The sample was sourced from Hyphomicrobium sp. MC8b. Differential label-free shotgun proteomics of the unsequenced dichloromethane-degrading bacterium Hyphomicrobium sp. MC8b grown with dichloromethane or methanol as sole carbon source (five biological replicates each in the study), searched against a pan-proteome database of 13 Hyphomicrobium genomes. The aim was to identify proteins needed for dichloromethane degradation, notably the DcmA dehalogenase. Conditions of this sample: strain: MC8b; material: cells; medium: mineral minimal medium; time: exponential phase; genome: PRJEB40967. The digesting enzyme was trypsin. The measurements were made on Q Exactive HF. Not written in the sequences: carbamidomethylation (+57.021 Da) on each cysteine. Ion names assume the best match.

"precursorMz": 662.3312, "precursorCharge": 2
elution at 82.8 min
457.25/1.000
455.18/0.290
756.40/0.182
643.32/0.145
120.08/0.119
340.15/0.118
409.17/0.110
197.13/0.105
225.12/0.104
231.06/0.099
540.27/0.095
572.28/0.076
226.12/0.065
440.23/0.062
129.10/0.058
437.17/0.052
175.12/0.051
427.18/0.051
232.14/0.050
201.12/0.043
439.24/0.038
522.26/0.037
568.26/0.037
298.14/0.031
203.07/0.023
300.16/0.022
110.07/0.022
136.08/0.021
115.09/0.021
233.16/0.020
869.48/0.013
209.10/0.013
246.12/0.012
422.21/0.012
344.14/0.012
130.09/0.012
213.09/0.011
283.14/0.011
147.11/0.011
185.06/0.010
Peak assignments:
175.12  y1
197.13  a2
203.07  internal DD-CO
213.09  internal DP
225.12  b2
226.12  internal PQ
231.06  internal DD
232.14  y2
283.14  internal PQG
340.15  b3
344.14  internal LDD
427.18  a4
437.17  b4-H2O
439.24  y4-H2O
440.23  y4-NH3
455.18  b4
457.25  y4
540.27  a5
568.26  b5
572.28  y5
643.32  y6
756.40  y7
869.48  y8
Likeliest peptide: [Gln->pyro-Glu]-QLDDILADPQGR
Confidence in the match: 0.99
Mass error: +0.9 ppm
Explained intensity: 82%
Bonds covered: 9 of 11
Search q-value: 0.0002
Measured neutral mass: 1322.648 Da
Order taken from the database: Q1-L2, P9-Q10